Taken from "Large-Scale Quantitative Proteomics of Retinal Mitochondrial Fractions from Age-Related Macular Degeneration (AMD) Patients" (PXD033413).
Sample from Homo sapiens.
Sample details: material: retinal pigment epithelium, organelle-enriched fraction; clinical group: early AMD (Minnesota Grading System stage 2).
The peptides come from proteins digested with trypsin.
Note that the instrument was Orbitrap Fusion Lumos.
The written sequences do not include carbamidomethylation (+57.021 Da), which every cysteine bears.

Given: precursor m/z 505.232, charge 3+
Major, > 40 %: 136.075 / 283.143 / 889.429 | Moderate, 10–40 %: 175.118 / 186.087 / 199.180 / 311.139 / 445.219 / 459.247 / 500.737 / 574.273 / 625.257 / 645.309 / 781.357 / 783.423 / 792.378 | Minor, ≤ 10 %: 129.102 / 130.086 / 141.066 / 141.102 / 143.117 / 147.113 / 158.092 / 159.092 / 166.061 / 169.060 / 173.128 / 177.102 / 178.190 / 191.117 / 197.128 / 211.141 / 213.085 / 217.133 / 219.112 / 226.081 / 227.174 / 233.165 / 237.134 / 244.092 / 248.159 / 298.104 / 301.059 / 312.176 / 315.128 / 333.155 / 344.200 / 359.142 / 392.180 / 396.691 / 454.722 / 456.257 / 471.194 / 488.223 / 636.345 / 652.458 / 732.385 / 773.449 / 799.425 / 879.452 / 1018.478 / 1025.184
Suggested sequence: YFANEPFADFHR (firm)
Modified residues: none | Theoretical neutral mass: 1512.6786 Da | Intensity explained: 68% | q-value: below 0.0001 | Species: Homo sapiens | Precursor neutral mass: 1512.674 Da
Peaks accounted for: 136.075 immonium Y | 158.092 y1-NH3 | 175.118 y1 | 186.087 internal AN | 191.117 internal FA-CO | 219.112 internal FA | 226.081 internal NE-H2O | 244.092 internal NE | 283.143 a2 | 311.139 b2 | 312.176 y2 | 315.128 internal ANE | 333.155 internal FAN | 396.691 y6++ | 445.219 y7++ | 459.247 y3 | 500.737 y8-H2O++ | 574.273 y4 | 625.257 b5 | 645.309 y5 | 792.378 y6 | 889.429 y7 | 1018.478 y8